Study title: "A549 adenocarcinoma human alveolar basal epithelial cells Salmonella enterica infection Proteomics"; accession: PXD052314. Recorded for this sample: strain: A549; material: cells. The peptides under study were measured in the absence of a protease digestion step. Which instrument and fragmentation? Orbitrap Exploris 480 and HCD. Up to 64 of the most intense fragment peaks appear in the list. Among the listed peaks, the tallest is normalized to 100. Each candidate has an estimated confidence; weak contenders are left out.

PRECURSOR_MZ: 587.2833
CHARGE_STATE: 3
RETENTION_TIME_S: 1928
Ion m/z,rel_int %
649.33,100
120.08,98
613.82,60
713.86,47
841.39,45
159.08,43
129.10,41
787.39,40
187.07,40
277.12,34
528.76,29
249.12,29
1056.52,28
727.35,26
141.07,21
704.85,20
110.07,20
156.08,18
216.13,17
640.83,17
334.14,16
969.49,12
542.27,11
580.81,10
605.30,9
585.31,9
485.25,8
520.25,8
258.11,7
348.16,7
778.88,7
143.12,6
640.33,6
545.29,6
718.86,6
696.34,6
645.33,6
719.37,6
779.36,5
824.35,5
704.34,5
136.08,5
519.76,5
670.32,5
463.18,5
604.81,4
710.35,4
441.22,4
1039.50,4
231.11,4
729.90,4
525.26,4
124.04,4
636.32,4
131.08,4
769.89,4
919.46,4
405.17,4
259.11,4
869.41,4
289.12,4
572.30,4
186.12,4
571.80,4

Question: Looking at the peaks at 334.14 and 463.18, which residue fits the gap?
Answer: For a gap of 129.04, the match is glutamate (E), with residue mass 129.04.

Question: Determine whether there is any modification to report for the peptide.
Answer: Negative.

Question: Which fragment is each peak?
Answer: 110.07 [immonium H], 120.08 [immonium F], 156.08 [y1], 159.08 [a2], 187.07 [b2], 216.13 [int(SK)], 249.12 [int(EF-CO)], 258.11 [int(EAG)], 259.11 [int(EF-H2O)], 277.12 [int(EF)], 334.14 [b3], 348.16 [int(FEA)], 441.22 [y3], 463.18 [b4], 485.25 [y8++], 519.76 [y9-H2O++], 520.25 [y9-NH3++], 525.26 [y14+++], 528.76 [y9++], 542.27 [y4], 585.31 [y10++], 604.81 [y11-H2O++], 605.30 [y11-NH3++], 613.82 [y11++], 640.33 [y12-H2O++], 640.83 [y12-NH3++], 649.33 [y12++], 704.85 [y13-H2O++], 713.86 [y13++], 727.35 [y6], 778.88 [y14-NH3++], 787.39 [y14++], 841.39 [y7], 919.46 [b9], 969.49 [y8], 1039.50 [y9-NH3], 1056.52 [y9]

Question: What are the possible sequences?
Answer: GEFEAGISKNGQTREH, probability 0.99